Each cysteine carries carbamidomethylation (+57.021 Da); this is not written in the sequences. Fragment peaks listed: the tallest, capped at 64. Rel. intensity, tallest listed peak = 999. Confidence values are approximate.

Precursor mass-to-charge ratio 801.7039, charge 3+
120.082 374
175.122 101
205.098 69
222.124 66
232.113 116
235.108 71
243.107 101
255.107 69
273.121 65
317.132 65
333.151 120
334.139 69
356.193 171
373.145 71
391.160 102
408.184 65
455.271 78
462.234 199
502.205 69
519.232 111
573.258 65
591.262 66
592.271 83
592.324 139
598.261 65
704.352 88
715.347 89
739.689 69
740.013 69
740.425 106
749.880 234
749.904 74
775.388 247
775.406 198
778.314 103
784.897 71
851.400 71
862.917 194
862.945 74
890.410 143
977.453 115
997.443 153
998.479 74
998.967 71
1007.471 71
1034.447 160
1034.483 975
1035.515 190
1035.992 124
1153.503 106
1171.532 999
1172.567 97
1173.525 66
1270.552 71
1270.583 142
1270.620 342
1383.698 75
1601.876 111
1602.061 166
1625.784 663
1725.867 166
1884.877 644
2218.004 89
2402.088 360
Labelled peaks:
175.122  y1
462.234  y4
591.262  y5
704.352  y6
775.388  y7
890.410  y8
977.453  y9
1034.483  y10
1171.532  y11
1270.620  y12
1383.698  y13
784.897  y15^2+
1625.784  y16
862.945  y17^2+
1884.877  y18
334.139  b3
391.160  b4
778.314  b7
273.121  y2-NH3
573.258  y5-H2O
1153.503  y11-H2O
998.479  y19-NH3^2+
373.145  b4-H2O
205.098  FG internal
243.107  GAN internal
356.193  GANI internal
120.082  immonium F
Hits:
#1 ADFGQCVGANIVHGSDAIETADR (prob. 99%)
Mods: only the fixed ones
Formula: C99H155N31O37S
Precursor mass error: -0.9 ppm
Intensity explained: 59%
Observed mass: 2402.090 Da

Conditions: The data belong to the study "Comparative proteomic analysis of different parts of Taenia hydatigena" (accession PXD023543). Species sampled: Taenia hydatigena. Enzyme: trypsin. The mass spectrometer was TripleTOF 5600.